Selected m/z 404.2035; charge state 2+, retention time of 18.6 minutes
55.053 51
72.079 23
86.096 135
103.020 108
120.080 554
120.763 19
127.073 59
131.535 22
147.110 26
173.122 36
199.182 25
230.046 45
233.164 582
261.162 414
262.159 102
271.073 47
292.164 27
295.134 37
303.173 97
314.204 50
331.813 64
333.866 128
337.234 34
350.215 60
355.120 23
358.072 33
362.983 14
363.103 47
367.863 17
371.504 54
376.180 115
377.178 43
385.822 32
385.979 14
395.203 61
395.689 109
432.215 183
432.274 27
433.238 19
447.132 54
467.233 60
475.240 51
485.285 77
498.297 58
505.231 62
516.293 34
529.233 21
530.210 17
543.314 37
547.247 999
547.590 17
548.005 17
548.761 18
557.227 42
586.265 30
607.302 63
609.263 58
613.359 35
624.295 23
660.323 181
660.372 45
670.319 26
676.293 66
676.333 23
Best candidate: IFDEAGR
How sure: 55%
Ion assignments: y3 = 303.173 | y4 = 432.215 | y5 = 547.247 | b2 = 261.162 | b3 = 376.180 | b4 = 505.231 | y5-H2O = 529.233 | y5-NH3 = 530.210 | y6-H2O = 676.293 | a2 = 233.164 | precursor-H2O 2+ = 395.203 | precursor-NH3 2+ = 395.689 | L/I immonium = 86.096 | F immonium = 120.080

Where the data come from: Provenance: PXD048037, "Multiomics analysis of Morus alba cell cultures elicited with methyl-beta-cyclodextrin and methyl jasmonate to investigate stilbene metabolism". The sample derives from Morus alba. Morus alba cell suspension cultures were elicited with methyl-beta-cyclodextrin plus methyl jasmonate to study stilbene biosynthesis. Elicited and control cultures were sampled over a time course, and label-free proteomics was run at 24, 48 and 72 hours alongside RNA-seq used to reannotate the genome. Conditions of this sample: material: suspension culture cells; extract: total protein, phenol extraction, tryptic digest; time: 72 h. Cleavage enzyme: trypsin. Fragment spectra were generated by CID and measured on 6550 iFunnel Q-TOF LC/MS.